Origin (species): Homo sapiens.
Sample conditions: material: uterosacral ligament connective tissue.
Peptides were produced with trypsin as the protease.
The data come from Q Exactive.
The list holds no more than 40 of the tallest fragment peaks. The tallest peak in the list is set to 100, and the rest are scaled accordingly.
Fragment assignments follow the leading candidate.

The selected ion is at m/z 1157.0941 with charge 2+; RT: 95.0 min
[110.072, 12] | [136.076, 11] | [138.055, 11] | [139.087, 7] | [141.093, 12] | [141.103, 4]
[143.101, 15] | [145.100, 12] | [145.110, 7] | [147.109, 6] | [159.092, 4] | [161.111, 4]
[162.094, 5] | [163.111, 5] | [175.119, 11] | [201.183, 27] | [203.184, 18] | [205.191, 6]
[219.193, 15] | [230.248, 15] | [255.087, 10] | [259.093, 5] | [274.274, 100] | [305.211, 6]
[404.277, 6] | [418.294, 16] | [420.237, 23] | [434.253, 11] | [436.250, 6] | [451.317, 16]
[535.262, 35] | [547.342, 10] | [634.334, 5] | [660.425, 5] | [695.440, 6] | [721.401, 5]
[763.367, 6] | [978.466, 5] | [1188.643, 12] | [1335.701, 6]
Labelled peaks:
y1 +R	175.119
y6	721.401
y10	1188.643
y11 +F	1335.701
b1 +[iTRAQ8plex]-D	420.237
b2 +D	535.262
b3 +V	634.334
b4 +E	763.367
b6 +SQ	978.466
immonium W	159.092
tag ion	305.211
Best candidate: [iTRAQ8plex]-DDVESQFPAWISQFLAR
P(correct): 99%
Other possibilities: -
Monoisotopic mass: 2312.1744 Da
Precursor error: -0.3 ppm
Explained intensity: 23%
Backbone bonds with an ion: 8 of 16
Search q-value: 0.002
Protein: SUN domain-containing protein 2 (SUN2, Q9UH99)
Location: 451-467
Species: Homo sapiens
Precursor neutral mass: 2312.174 Da
Residues whose order the peaks leave open: S5-Q6, P8-I11, S12-A16